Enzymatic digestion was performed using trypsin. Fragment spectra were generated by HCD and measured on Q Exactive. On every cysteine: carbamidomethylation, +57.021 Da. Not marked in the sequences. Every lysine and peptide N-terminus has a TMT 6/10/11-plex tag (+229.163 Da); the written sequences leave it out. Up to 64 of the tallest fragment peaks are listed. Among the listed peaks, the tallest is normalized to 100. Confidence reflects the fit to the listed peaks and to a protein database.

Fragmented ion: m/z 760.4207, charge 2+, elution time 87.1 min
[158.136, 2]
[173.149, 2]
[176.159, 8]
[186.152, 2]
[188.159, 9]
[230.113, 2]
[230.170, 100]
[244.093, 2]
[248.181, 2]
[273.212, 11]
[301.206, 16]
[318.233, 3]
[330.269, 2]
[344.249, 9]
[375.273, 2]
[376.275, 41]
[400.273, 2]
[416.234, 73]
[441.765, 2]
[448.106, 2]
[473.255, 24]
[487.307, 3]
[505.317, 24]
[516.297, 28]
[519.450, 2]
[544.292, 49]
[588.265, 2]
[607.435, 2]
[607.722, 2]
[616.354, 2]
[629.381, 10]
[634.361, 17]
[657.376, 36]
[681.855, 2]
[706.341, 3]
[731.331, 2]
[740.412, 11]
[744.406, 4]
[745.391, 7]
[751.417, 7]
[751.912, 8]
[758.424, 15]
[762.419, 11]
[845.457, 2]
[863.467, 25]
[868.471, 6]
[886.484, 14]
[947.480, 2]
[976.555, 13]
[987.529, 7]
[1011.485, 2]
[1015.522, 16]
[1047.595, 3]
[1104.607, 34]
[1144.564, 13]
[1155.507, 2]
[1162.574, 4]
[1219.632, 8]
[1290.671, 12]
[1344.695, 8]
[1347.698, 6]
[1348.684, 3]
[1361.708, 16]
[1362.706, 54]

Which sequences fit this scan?
  ADGALTQEEK, confident, 99%

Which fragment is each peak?
m/z 230.170: cleaved tag
m/z 416.234: b2+
m/z 544.292: b4+
m/z 376.275: y1+
m/z 657.376: b5+
m/z 1104.607: y8+
m/z 516.297: a4+
m/z 863.467: y5+
m/z 505.317: y2+
m/z 473.255: b3+
m/z 634.361: y3+
m/z 1015.522: b8+
m/z 301.206: b1+
m/z 758.424: b6+
m/z 886.484: b7+
m/z 976.555: y6+
m/z 1144.564: b9+
m/z 740.412: b6-H2O+
m/z 273.212: a1+
m/z 762.419: y4+
m/z 629.381: a5+
m/z 1219.632: y9+
m/z 751.912: precursor-NH3++
m/z 751.417: precursor-H2O++
m/z 987.529: a8+
m/z 745.391: y4-NH3+
m/z 868.471: b7-H2O+
m/z 744.406: y4-H2O+
m/z 1047.595: y7+
m/z 487.307: y2-H2O+
m/z 230.113: internal TQ
m/z 845.457: y5-H2O+
m/z 244.093: internal DGA
m/z 616.354: y3-H2O+